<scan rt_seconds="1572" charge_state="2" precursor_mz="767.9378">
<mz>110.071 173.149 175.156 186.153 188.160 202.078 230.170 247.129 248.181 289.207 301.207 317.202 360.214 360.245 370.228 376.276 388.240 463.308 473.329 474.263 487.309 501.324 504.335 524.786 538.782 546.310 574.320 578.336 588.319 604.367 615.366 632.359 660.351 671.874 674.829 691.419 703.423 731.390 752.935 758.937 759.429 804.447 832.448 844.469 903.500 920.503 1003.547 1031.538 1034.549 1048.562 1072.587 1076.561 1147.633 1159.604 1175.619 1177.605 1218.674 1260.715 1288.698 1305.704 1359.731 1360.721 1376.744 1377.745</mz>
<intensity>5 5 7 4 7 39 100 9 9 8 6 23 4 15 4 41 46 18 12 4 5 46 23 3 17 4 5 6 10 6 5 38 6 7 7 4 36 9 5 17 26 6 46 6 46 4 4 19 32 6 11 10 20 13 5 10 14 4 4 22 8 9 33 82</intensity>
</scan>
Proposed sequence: [+229.1629]-SALMAEAQQK[+229.1629] (confidence 0.99)
Modified residues: a TMT 6/10/11-plex tag on the N-terminus and a TMT 6/10/11-plex tag on K10 | Chemical formula: C60[13C]8H117N15[15N]2O20S | Calculated mass: 1533.8591 Da | Mass error: +1.3 ppm | Cleavages seen: 7 of 9 | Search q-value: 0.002
Annotation: [(230.170, "cleaved tag"), (832.448, "b6"), (903.500, "y6"), (388.240, "b2"), (501.324, "b3"), (376.276, "y1"), (632.359, "b4"), (703.423, "y4"), (1034.549, "y7"), (759.429, "prec-NH3²⁺"), (317.202, "b1"), (504.335, "y2"), (1147.633, "y8"), (1031.538, "b8"), (758.937, "prec-H2O²⁺"), (360.245, "a2"), (1218.674, "y9"), (1159.604, "b9"), (473.329, "a3"), (289.207, "a1"), (804.447, "a6"), (604.367, "a4"), (615.366, "y3-NH3"), (574.320, "y8²⁺"), (487.309, "y2-NH3"), (1003.547, "a8"), (370.228, "b2-H2O")]

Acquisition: Sample from Chryseobacterium sp. P567. Conditions of this sample: strain: WX1; material: cells; time: 24 h; medium: doxycycline degradation medium. Proteins were cut into peptides with trypsin. Measured on Orbitrap Exploris 480 (HCD).